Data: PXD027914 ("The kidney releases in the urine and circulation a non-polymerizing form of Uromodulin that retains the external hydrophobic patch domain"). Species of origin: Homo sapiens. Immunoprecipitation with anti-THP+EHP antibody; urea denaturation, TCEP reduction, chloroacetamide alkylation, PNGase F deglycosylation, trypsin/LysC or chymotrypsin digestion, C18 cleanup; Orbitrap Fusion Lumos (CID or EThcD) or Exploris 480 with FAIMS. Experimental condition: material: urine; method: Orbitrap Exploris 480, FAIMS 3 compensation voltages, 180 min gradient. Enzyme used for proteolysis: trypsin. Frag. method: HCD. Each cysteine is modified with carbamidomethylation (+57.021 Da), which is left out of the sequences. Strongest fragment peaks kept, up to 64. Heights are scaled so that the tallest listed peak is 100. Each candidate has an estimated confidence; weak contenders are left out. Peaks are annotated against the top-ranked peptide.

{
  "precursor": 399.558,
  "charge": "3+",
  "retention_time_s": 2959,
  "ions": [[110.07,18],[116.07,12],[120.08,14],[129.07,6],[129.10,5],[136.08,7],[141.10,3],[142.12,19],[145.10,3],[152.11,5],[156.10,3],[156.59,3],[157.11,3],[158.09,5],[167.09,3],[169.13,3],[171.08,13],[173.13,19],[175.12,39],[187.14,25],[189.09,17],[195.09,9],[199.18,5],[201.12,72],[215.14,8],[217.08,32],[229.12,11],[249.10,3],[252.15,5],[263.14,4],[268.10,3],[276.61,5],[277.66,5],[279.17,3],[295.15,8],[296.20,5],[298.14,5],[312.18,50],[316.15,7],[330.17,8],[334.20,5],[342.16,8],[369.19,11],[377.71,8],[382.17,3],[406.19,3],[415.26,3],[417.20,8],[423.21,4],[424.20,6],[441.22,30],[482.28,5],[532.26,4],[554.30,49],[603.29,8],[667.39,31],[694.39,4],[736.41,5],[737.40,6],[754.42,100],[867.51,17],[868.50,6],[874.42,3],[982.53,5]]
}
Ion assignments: y6 = 754.42 | internal-IS = 201.12 | y2 = 312.18 | y4 = 554.30 | y1 = 175.12 | internal-TD = 217.08 | y5 = 667.39 | y3 = 441.22 | a2 = 187.14 | internal-IS-CO = 173.13 | imm(H) = 110.07 | y7 = 867.51 | internal-TD-CO = 189.09 | internal-DI = 229.12 | y6-NH3²⁺ = 369.19 | b3 = 330.17 | b2 = 215.14 | y2-NH3 = 295.15 | y6²⁺ = 377.71 | internal-TDIS = 417.20 | internal-DIS = 316.15 | y3-NH3 = 424.20 | y6-NH3 = 737.40 | y8 = 982.53 | y6-H2O = 736.41 | y4²⁺ = 277.66 | internal-DIS-H2O = 298.14 | y5²⁺ = 334.20 | y1-NH3 = 158.09 | y3-H2O = 423.21 | y2²⁺ = 156.59 | y1-H2O = 157.11
Interpretation: ITDISLLEHR, almost certain
Elemental formula: C52H89N15O17 | Theoretical neutral mass: 1195.6561 Da | Source protein: Uromodulin (UMOD, P07911) | Position in protein: 323-332 | Residues whose order the peaks leave open: I1-T2